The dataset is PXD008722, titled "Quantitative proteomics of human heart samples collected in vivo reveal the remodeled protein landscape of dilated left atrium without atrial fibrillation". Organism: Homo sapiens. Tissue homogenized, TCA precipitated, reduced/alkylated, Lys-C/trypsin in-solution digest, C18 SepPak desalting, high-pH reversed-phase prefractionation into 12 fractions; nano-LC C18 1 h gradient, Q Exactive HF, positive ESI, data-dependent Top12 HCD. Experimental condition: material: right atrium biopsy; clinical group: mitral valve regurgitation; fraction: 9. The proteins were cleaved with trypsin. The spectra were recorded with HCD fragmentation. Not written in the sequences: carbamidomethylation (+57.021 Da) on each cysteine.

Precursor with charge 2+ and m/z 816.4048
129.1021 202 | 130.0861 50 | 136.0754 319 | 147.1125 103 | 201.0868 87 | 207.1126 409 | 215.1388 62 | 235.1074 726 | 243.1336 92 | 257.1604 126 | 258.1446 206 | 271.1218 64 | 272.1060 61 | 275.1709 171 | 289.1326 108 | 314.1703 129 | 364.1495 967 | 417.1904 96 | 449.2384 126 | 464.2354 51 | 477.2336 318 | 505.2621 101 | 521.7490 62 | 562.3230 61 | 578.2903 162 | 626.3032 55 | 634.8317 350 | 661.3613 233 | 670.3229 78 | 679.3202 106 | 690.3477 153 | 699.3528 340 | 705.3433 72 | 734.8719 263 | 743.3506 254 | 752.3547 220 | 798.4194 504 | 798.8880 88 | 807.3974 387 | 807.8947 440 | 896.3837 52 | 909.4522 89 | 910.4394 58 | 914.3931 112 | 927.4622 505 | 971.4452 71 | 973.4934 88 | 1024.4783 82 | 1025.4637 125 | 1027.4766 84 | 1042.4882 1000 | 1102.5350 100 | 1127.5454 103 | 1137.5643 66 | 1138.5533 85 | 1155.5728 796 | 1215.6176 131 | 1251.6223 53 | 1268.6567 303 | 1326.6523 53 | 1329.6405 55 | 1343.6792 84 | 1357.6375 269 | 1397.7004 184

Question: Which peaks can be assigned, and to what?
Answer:
147.1125: y(1)
275.1709: y(2)
505.2621: y(4)
661.3613: y(5)
798.4194: y(6)
927.4622: y(7)
464.2354: y(7)(2+)
1042.4882: y(8)
521.7490: y(8)(2+)
1155.5728: y(9)
578.2903: y(9)(2+)
1268.6567: y(10)
634.8317: y(10)(2+)
1397.7004: y(11)
699.3528: y(11)(2+)
734.8719: y(12)(2+)
235.1074: b(2)
364.1495: b(3)
477.2336: b(4)
705.3433: b(6)
971.4452: b(8)
1127.5454: b(9)
1357.6375: b(11)
679.3202: b(11)(2+)
743.3506: b(12)(2+)
129.1021: y(1)-18
130.0861: y(1)-17
257.1604: y(2)-18
258.1446: y(2)-17
909.4522: y(7)-18
910.4394: y(7)-17
1024.4783: y(8)-18
1025.4637: y(8)-17
1137.5643: y(9)-18
1138.5533: y(9)-17
1251.6223: y(10)-17
690.3477: y(11)-18(2+)
670.3229: b(11)-18(2+)
207.1126: a(2)
449.2384: a(4)
1329.6405: a(11)
807.3974: p-18(2+)
807.8947: p-17(2+)
201.0868: internal-AE
215.1388: internal-EL-28
243.1336: internal-EL
314.1703: internal-AEL
136.0754: imm Y

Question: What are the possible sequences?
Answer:
#1 YAELLDEHRTEQK (high, 99%)

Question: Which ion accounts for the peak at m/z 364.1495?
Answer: The peak at m/z 364.1495 comes from b(3), that is, the first 3 residues (YAE), charge 1+.

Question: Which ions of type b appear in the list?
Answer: b2, b3, b4, b6, b8, b9, b11 and b12.

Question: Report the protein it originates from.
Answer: Beta-taxilin (TXLNB, Q8N3L3), residues 169 to 181.

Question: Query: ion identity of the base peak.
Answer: The identity of the m/z 1042.4882 peak is y(8): the last 8 residues (DEHRTEQK), charge 1+.